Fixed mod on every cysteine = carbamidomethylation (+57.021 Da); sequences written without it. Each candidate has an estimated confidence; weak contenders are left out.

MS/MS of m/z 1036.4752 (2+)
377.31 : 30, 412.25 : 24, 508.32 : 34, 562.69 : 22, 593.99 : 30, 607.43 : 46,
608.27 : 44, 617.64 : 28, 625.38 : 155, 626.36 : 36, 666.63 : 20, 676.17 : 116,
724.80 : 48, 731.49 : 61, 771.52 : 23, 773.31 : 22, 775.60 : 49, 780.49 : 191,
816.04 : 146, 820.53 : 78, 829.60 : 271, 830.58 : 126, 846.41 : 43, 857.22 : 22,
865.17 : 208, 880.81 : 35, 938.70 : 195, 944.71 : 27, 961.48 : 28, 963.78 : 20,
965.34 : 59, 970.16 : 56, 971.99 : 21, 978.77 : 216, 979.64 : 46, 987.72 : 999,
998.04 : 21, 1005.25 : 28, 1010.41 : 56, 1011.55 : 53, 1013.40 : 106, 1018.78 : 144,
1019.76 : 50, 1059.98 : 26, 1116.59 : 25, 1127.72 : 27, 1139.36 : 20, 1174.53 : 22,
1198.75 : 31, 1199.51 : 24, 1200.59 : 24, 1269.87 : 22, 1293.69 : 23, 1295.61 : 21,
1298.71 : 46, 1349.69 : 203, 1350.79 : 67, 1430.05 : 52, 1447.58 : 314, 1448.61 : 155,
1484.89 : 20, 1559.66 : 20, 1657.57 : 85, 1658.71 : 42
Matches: {"TLEAPLPGS[+79.9663]LS[+79.9663]AVNNATTR": 0.99}
Monoisotopic mass: 2070.9388 Da; Mass error: -1.4 ppm; Share of listed intensity explained: 63%; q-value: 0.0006; Precursor neutral mass: 2070.936 Da; Order not fixed by the main ion series: T1-E3, P5-L6, P7-G8, S9-L10, A12-V13, N14-A16, T17-R19
Assignments:
y3	377.31
b6-H2O	607.43
b6	625.38
b6 iso1	626.36
y6	676.17
y15-H3PO4++	780.49
y16-H3PO4++	816.04
y15++	829.60
y8	846.41
y16++	865.17
b10-H3PO4	961.48
p-H3PO4++	987.72
y9	1013.40
y11	1293.69
b13-H3PO4	1298.71
y13-H3PO4	1349.69
y13-H3PO4 iso1	1350.79
y13	1447.58
y13 iso1	1448.61
y15-H3PO4	1559.66
y15	1657.57
y15 iso1	1658.71

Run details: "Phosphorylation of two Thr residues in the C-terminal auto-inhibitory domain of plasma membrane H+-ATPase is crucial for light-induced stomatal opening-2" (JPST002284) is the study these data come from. The sample originates from Arabidopsis thaliana. Phosphoproteome analysis of Arabidopsis guard cell protoplasts from wild type and phot1-5 phot2-1 mutant, kept under red light with or without a blue light pulse. The aim is to find which H+-ATPase sites are phosphorylated in response to blue light in a phototropin-dependent way. Conditions of this sample: material: guard cell protoplasts; extract: phosphopeptide enrichment (HAMMOC titania). The protease here was trypsin. The measurements were made on LTQ Orbitrap. Low-resolution MS/MS; allow 0.5 m/z on fragment masses.